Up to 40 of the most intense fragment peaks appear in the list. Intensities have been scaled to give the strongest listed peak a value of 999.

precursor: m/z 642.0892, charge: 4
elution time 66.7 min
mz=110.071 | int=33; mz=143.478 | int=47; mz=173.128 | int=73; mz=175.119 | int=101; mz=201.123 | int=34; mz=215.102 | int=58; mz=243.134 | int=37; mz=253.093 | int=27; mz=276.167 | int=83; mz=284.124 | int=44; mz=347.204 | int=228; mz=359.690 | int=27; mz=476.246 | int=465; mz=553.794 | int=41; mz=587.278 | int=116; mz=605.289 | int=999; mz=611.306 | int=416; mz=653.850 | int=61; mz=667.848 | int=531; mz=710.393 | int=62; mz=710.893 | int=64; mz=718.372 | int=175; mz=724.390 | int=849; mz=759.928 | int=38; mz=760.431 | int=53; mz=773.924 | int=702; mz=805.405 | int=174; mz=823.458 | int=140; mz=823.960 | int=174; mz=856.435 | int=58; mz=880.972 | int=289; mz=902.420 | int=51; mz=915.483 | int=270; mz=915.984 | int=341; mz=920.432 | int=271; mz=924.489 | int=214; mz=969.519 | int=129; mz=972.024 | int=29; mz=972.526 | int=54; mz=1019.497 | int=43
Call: REFYFLIHDILVVDSLEEATR
Estimated confidence: 99%
Other candidates: none close
Elemental formula: C118H181N29O35
Calculated mass: 2564.3275 Da
Precursor error: +0.1 ppm
Cleavages seen: 15 of 20
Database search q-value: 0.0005
Source protein: Chromosome condensation protein dpy-27 (dpy-27, P48996)
Position in protein: 715-735
Taxon: Caenorhabditis elegans
Order taken from the database: R1-L6
Interpreted peaks: 110.07 is imm. H, 173.13 is internal SL-CO, 175.12 is y1, 201.12 is internal SL, 215.10 is internal VD, 243.13 is internal LE, 253.09 is internal HD, 276.17 is y2, 347.20 is y3, 359.69 is y6 2+, 476.25 is y4, 553.79 is b8 2+, 587.28 is y5-H2O, 605.29 is y5, 611.31 is b9 2+, 667.85 is b10 2+, 718.37 is y6, 724.39 is b11 2+, 773.92 is b12 2+, 805.41 is y7, 823.46 is b13 2+, 823.96 is b13 2+ M+1, 856.44 is b6, 880.97 is b14 2+, 902.42 is y8-H2O, 915.48 is b15-H2O 2+, 915.98 is b15-H2O 2+ M+1, 920.43 is y8, 924.49 is b15 2+, 969.52 is b7, 972.02 is b16-H2O 2+, 972.53 is b16-NH3 2+, 1019.50 is y9

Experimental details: Source organism: Caenorhabditis elegans. Sample details: treatment: BS3 cross-linking; dose: 0.5 mM BS3; extract: in-gel trypsin digest of cross-linked bands. Digested with trypsin. MS/MS acquired on Orbitrap Ascend.